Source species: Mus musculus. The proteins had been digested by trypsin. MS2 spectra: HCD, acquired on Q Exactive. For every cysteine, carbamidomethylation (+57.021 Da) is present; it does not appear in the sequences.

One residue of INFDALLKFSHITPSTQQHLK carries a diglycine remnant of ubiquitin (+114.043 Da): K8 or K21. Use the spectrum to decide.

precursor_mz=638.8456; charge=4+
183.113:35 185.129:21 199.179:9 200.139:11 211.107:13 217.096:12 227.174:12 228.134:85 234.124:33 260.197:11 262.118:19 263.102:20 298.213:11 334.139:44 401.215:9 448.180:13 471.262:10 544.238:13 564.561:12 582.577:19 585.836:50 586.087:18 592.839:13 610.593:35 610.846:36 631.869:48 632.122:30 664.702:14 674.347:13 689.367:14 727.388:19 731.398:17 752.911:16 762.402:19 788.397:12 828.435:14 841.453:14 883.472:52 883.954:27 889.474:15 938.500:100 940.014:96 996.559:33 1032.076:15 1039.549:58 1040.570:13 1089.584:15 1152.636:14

The site that agrees with y13++ at 762.402, y8 at 938.500 and y9 at 1039.549 is K8 and not K21. K8 bears the modification, and the peptide is INFDALLK[GG]FSHITPSTQQHLK.

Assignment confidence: 0.99
Identified fragments:
185.129	int(AL)
199.179	int(LL-CO)
200.139	a2
211.107	b2-NH3
227.174	int(LL)
228.134	b2
234.124	int(NF-CO)
260.197	y2
262.118	int(NF)
263.102	int(FD)
298.213	int(ALL)
334.139	int(FDA)
448.180	int(NFDA)
544.238	b5-NH3
664.702	y16+++
674.347	b6
762.402	y13++
841.453	y7
883.472	y14++
938.500	y8
940.014	y15++
996.559	y16++
1032.076	y17++
1039.549	y9
1089.584	y18++
1152.636	y10